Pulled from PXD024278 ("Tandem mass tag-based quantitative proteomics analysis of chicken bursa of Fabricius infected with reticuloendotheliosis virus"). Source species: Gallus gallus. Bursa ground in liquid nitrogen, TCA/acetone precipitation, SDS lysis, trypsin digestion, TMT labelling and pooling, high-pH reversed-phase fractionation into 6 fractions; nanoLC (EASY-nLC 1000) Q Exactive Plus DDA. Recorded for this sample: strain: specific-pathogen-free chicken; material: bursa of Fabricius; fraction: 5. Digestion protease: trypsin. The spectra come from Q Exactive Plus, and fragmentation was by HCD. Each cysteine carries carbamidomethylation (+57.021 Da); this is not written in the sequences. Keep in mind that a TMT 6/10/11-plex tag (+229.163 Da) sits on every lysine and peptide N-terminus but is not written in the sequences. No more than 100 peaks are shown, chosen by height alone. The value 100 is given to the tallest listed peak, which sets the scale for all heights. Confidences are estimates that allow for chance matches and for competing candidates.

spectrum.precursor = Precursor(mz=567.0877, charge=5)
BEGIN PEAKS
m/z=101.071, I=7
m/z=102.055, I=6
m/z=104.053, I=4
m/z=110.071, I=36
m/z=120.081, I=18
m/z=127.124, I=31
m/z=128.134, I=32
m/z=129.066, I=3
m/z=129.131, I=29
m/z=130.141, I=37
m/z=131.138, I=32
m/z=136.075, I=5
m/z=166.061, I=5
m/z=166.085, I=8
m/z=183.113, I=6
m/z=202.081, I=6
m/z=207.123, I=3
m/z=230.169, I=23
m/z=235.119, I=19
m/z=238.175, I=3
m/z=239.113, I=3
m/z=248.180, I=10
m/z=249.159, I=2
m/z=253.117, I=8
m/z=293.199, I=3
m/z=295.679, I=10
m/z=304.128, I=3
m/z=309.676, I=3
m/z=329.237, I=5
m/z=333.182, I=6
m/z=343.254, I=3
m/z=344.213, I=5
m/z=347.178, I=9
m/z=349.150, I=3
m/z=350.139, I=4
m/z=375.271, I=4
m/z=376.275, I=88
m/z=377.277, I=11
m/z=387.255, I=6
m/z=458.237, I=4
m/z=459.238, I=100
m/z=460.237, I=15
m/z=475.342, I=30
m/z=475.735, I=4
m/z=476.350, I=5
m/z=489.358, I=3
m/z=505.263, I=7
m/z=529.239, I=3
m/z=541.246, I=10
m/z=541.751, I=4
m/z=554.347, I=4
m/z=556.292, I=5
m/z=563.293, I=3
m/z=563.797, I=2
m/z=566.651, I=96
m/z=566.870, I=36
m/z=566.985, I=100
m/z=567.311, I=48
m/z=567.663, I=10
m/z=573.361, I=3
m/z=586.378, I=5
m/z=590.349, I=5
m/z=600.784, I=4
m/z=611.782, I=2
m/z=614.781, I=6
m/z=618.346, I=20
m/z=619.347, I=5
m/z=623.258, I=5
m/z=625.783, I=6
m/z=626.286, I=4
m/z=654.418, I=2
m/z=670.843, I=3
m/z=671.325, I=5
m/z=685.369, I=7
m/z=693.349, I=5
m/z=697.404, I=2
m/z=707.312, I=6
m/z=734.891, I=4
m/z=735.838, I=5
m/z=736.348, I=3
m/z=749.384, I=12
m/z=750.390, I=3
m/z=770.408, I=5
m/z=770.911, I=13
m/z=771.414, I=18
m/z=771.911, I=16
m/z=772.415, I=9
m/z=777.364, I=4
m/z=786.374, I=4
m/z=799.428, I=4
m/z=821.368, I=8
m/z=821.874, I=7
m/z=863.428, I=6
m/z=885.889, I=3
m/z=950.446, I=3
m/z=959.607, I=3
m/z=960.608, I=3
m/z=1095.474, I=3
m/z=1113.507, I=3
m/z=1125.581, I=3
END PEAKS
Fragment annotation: 101.071 -> imm. Q | 102.055 -> imm. E | 110.071 -> imm. H | 120.081 -> imm. F | 127.124 -> reporter | 128.134 -> reporter | 129.131 -> reporter | 130.141 -> reporter | 131.138 -> reporter | 136.075 -> imm. Y | 207.123 -> int(PH-28) | 230.169 -> intact tag | 235.119 -> int(PH) | 238.175 -> y2(2+) | 239.113 -> int(TH) | 344.213 -> b1 | 347.178 -> b4(2+) | 376.275 -> y1 | 377.277 -> y1+i | 459.238 -> b2 | 460.237 -> b2+i | 475.342 -> y2 | 476.350 -> y2+i | 529.239 -> int(HYLD) | 541.246 -> b7(2+) | 541.751 -> b7(2+)+i | 556.292 -> b3 | 586.378 -> y3-17 | 614.781 -> b8(2+) | 623.258 -> int(PHLCD) | 671.325 -> b9(2+) | 693.349 -> b4 | 735.838 -> b10(2+) | 777.364 -> b11-18(2+) | 786.374 -> b11(2+)
Candidate: NDPHLCDFIETHYLDEQVK - 99%
PTMs: only the fixed ones
Theoretical neutral mass: 2830.4002 Da
Intensity explained: 49%
Bond coverage: 11 of 18
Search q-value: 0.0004